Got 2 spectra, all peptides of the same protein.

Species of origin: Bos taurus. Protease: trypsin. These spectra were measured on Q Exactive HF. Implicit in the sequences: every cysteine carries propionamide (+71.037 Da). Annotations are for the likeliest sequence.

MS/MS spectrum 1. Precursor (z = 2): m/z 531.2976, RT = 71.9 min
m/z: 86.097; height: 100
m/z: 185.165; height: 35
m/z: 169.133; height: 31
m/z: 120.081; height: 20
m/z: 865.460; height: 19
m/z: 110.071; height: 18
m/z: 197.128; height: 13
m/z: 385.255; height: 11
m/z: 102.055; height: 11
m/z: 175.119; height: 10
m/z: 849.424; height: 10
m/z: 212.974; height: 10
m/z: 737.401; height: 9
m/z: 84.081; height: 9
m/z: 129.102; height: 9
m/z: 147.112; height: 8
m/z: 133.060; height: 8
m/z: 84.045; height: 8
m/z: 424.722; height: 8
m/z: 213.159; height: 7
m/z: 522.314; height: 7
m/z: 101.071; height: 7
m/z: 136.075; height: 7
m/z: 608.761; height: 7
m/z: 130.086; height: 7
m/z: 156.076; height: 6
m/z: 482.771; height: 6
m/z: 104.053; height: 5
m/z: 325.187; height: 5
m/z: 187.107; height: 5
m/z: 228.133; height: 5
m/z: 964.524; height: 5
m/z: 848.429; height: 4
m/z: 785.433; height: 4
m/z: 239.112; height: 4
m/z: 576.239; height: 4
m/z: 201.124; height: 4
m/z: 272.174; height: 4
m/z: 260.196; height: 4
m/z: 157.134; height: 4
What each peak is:
m/z 175.12: y1 +R
m/z 385.26: y3 +PI
m/z 522.31: y4 +H
m/z 737.40: y6 +SQ
m/z 865.46: y7 +Q
m/z 964.52: y8 +V
m/z 482.77: y8^2
m/z 197.13: b2 +PV
m/z 325.19: b3 +Q
m/z 848.43: y7-NH3
m/z 424.72: y7-NH3^2
m/z 169.13: a2
m/z 228.13: internal VQ
m/z 84.05: imm(Q-NH3)
m/z 86.10: imm(L/I)
m/z 101.07: imm(Q)
m/z 110.07: imm(H)
Possible identities:
1) PVQSQHPIR (confident, 99%)

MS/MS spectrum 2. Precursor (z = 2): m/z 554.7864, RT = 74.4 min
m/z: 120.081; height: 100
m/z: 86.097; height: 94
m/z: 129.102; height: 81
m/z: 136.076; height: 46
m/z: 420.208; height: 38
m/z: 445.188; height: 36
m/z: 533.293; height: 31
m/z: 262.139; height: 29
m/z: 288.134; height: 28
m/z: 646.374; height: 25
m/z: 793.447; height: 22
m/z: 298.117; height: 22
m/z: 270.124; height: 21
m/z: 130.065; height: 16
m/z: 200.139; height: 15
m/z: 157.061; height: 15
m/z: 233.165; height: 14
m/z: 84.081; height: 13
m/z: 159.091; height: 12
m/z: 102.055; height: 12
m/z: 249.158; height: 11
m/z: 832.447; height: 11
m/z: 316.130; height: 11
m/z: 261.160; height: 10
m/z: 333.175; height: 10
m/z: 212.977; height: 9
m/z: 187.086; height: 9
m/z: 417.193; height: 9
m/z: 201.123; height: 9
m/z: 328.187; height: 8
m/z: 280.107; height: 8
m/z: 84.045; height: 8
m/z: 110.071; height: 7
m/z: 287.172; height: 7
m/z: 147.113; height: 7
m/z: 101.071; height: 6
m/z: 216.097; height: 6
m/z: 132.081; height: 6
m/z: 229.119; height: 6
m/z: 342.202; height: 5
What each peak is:
m/z 262.14: y2 +KD
m/z 333.18: y3 +A
m/z 420.21: y4 +S
m/z 533.29: y5 +L
m/z 646.37: y6 +L
m/z 793.45: y7 +F
m/z 316.13: b2 +EW
m/z 298.12: b2-H2O
m/z 445.19: b3-H2O
m/z 102.06: a1
m/z 288.13: a2
m/z 200.14: internal AK
m/z 201.12: internal LS
m/z 233.17: internal FL-CO
m/z 261.16: internal FL
m/z 287.17: internal SAK
m/z 84.05: imm(E-H2O)
m/z 84.08: imm(K-NH3)
m/z 86.10: imm(L/I)
m/z 120.08: imm(F)
m/z 159.09: imm(W)
Possible identities:
1) EWFLLSAKD (confident, 99%)

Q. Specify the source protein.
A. Glucose-6-phosphate isomerase (GPI, Q3ZBD7).

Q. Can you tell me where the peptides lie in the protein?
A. EWFLLSAKD (227-235), PVQSQHPIR (409-417).

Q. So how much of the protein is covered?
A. Covered: 18 of 557 residues = 3%.